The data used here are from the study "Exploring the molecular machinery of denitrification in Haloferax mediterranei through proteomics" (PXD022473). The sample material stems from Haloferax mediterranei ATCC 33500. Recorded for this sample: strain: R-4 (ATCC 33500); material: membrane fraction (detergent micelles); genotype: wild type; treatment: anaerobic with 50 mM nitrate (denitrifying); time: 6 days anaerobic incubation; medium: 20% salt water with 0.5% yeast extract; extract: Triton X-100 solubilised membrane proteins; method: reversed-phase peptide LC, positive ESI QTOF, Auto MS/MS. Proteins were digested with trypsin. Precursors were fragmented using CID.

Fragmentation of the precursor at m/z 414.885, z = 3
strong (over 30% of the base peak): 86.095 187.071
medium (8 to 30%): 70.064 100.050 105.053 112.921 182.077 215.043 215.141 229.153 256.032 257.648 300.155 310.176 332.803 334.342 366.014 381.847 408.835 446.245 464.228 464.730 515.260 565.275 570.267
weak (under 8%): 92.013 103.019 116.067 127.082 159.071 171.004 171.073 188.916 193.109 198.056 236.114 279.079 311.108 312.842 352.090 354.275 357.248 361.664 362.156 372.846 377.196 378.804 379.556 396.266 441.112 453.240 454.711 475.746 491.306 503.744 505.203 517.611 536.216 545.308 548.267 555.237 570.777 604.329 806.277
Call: LTTHDAGGITEK (prob. 95%)
Molecular formula: C52H87N15O20
Explained intensity: 25%
Bond coverage: 6 of 11
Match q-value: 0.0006
From protein: Putative pterin-4-alpha-carbinolamine dehydratase (phhB, I3R6Z6)
Protein's organism: Haloferax mediterranei
Measured neutral mass: 1241.633 Da
Order not fixed by the main ion series: D5-A6, G7-I9, T10-K12
Identified fragments: 86.095 -> imm L/I, 215.141 -> b2, 377.196 -> y3, 453.240 -> b4, 464.228 -> y9^2+, 565.275 -> y11^2+, 604.329 -> y6